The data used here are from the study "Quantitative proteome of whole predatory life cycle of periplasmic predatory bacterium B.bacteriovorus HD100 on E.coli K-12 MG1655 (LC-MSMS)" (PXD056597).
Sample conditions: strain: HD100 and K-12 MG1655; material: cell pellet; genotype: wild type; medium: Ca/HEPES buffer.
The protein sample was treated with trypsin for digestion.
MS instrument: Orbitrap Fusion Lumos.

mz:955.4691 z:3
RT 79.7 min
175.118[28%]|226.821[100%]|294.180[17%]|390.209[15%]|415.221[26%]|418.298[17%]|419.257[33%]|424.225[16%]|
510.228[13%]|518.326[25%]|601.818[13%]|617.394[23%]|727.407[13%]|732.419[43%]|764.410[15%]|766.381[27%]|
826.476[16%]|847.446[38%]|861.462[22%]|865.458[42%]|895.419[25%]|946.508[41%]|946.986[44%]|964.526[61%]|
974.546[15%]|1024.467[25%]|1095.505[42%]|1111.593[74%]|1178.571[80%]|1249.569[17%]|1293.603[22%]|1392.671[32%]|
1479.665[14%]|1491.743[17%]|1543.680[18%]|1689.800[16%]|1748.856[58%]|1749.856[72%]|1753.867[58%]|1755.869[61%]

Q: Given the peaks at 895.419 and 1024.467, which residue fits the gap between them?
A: Gap of 129.048 observed, consistent with residue mass 129.043 for glutamate (E).

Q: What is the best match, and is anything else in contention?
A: [+304.2071]-IDGSSTVFPITEAM[+15.9949]AEEFQTSQR
Posterior probability: 0.99
Other possibilities: nothing close

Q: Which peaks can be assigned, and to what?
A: 175.12: y1, 390.21: y3, 415.22: int(ITEA), 418.30: b1, 764.41: b5, 766.38: y6, 847.45: b6-H2O, 865.46: b6, 895.42: y7, 946.51: b7-H2O, 964.53: b7, 1024.47: y8, 1095.51: y9, 1111.59: b8, 1479.67: y13-CH4SO, 1543.68: y13, 1689.80: y15-CH4SO

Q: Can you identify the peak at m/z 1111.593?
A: m/z 1111.593 is assigned as b8, that is, the first 8 residues (IDGSSTVF), charge 1+.